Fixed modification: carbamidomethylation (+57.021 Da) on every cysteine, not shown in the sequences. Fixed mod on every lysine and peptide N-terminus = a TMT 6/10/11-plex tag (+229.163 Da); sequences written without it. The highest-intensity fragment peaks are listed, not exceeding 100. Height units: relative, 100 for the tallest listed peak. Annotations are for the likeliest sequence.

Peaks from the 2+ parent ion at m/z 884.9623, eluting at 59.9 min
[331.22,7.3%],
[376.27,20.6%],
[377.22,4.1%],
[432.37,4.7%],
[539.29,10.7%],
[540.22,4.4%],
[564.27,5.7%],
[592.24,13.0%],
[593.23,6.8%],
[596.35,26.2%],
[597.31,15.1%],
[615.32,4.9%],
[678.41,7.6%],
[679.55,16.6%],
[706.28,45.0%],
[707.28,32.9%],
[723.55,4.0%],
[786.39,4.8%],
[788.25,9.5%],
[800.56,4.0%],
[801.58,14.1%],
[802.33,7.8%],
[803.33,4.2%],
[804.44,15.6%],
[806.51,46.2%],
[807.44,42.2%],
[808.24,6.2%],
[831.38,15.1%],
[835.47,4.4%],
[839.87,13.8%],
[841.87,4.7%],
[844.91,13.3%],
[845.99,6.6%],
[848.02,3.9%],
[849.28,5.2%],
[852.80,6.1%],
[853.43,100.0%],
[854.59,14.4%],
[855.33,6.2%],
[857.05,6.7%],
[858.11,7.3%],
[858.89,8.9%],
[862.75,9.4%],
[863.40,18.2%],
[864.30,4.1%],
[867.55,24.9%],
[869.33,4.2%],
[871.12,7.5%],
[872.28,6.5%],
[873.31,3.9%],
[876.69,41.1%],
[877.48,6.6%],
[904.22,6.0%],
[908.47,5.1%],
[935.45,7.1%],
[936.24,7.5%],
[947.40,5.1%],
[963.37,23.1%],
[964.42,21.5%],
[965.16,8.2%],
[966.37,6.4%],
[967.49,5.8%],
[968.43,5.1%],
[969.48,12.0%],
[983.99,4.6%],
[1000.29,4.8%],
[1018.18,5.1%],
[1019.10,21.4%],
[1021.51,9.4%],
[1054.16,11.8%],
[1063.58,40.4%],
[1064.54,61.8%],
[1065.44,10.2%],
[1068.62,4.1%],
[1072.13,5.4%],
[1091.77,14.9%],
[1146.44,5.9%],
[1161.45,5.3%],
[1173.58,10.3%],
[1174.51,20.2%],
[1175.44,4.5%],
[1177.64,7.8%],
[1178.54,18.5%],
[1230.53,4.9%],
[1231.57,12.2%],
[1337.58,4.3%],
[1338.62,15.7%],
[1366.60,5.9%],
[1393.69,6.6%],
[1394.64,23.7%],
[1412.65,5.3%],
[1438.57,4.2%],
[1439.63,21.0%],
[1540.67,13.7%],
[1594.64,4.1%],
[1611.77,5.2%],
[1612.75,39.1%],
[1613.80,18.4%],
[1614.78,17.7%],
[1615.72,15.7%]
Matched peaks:
376.27,y1+ +K
539.29,y2+ +Y
596.35,y3+ +G
806.51,y5+ +PL
1063.58,y7+ +PC
1177.64,y8+ +N
1337.58,y9+ +C
331.22,b1+ +T
432.37,b2+ +T
592.24,b3+ +C
706.28,b4+ +N
963.37,b6+ +PC
1173.58,b8+ +PL
1230.53,b9+ +G
1393.69,b10+ +Y
786.39,b5-NH3+
564.27,a3+
678.41,a4+
935.45,a6+
377.22,y1+ iso1
540.22,y2+ iso1
Interpretation: TTCNPCPLGYK [99%]
Error: +2.6 ppm | Cleavages seen: 8 of 10 | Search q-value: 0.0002 | Protein: von Willebrand factor (VWF, P04275) | Location: 2622-2632

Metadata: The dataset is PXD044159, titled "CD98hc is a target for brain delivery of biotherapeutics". The sample was taken from Homo sapiens. The peptides come from proteins digested with trypsin. Instrument used: Orbitrap Fusion. Fragmentation used: CID. Low-resolution MS/MS; allow 0.5 m/z on fragment masses.